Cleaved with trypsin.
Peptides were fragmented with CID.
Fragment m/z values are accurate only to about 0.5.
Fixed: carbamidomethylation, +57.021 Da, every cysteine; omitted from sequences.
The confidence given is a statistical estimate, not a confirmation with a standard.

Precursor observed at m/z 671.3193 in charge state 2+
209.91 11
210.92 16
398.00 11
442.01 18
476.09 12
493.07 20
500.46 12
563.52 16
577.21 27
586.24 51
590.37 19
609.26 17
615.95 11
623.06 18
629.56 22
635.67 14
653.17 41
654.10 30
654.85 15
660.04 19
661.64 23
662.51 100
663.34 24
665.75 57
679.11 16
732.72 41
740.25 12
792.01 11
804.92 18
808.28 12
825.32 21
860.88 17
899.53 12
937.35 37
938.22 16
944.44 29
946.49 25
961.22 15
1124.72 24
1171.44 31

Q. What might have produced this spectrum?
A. AVSFEEGEQFAK
Estimated probability: 99%

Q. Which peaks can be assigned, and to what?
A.
662.51 → precursor-18^2+
586.24 → y10^2+
937.35 → y8
1171.44 → y10
493.07 → y4
938.22 → y8 13C
679.11 → y6
635.67 → y11^2+
476.09 → y4-17
808.28 → y7

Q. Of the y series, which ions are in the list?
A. y4, y6, y7, y8, y10 and y11.

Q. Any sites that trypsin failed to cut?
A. No missed sites.